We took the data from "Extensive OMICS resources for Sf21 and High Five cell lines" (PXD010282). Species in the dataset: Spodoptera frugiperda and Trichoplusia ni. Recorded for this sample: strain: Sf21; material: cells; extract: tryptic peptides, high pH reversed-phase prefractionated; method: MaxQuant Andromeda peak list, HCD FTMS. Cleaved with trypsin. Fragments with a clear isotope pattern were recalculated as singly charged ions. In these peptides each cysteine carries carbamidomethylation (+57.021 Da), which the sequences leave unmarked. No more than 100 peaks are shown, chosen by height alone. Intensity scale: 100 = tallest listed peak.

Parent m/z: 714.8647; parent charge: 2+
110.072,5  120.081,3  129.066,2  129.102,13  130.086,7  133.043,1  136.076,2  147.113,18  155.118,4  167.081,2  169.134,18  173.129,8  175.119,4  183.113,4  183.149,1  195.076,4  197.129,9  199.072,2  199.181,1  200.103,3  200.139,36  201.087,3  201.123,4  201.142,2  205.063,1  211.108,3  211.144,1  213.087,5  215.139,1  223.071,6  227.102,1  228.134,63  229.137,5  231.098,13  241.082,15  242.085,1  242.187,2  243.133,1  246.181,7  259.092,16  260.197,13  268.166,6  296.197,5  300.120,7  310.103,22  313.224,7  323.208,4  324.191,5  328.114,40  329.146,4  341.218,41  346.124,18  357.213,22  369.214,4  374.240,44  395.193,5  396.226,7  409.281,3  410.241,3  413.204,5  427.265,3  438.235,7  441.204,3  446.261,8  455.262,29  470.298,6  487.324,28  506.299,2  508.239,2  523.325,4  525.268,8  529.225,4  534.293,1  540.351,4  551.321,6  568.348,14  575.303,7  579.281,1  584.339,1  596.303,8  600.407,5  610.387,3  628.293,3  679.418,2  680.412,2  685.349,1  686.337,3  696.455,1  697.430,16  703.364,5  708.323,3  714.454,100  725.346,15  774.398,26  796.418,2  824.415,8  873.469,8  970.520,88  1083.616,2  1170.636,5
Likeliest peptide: EESLPVAQEAEVK, 0.99
Elemental formula: C61H101N15O24
Calculated monoisotopic mass: 1427.7144 Da
Matched intensity: 35%
Cleavages seen: 10 of 12
From protein: SFRICE_017158 (SFRICE_017158, A0A2H1W4Y9)
Residues: 741-753
Taxon: Spodoptera frugiperda
Precursor neutral mass: 1427.715 Da
Stretches of unproven order: A10-E11
Annotated peaks: 970.520: y9, 328.114: b3-H2O, 774.398: y7, 357.213: y3-H2O, 147.113: y1, 346.124: b3, 259.092: b2, 241.082: b2-H2O, 129.102: y1-H2O, 231.098: a2, 446.261: y4, 873.469: y8, 525.268: internal-PVAQE, 596.303: internal-PVAQEA, 396.226: internal-PVAQ, 130.086: y1-NH3, 246.181: y2, 575.303: y5, 268.166: internal-PVA, 703.364: y6, 1170.636: y11, 329.146: internal-AQE, 686.337: y6-NH3, 242.085: b2-H2O M+1, 685.349: y6-H2O